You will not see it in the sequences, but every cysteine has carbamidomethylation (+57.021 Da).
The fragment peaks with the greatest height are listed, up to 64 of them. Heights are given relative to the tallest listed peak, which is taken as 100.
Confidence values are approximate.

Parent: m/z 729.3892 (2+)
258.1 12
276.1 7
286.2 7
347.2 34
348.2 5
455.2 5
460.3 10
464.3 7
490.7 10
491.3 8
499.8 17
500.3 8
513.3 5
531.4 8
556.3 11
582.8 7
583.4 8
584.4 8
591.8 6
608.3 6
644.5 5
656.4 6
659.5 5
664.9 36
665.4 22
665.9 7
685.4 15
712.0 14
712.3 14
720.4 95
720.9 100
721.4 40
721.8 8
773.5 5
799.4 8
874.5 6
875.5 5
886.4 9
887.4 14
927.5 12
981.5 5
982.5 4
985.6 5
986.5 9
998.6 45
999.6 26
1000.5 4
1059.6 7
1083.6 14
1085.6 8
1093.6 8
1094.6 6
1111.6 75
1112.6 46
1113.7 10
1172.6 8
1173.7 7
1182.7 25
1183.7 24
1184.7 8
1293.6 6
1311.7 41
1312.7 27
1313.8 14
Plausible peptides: {"ERINATNQAIAEK": "99%"}
Modified residues: none; Calculated monoisotopic mass: 1456.7634 Da; Backbone bonds with an ion: 11 of 12; From protein: Outer membrane protein assembly factor BamA (bamA, A0A1E7YJW5); Residues: 310-322; Protein's organism: Acidithiobacillus caldus
What each peak is:
m/z 276.1: y2
m/z 347.2: y3
m/z 460.3: y4
m/z 531.4: y5
m/z 659.5: y6
m/z 773.5: y7
m/z 874.5: y8
m/z 1059.6: y10
m/z 1172.6: y11
m/z 664.9: y12++
m/z 286.2: b2
m/z 584.4: b5
m/z 685.4: b6
m/z 799.4: b7
m/z 927.5: b8
m/z 998.6: b9
m/z 499.8: b9++
m/z 1111.6: b10
m/z 1182.7: b11
m/z 591.8: b11++
m/z 1311.7: b12
m/z 981.5: b9-NH3
m/z 1093.6: b10-H2O
m/z 1293.6: b12-H2O
m/z 1083.6: a10
m/z 258.1: a2 or y2-H2O
m/z 556.3: a5 or b10++
m/z 720.4: precursor-H2O++
m/z 999.6: b9 iso1
m/z 1112.6: b10 iso1
m/z 1312.7: b12 iso1

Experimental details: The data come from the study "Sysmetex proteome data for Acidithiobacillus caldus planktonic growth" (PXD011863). Organism(s): Acidithiobacillus caldus. Conditions of this sample: material: planktonic cells. The peptides result from digestion with trypsin. Tandem mass spectra were obtained on LTQ Orbitrap Elite. The fragment scans are low resolution (about ±0.5 m/z).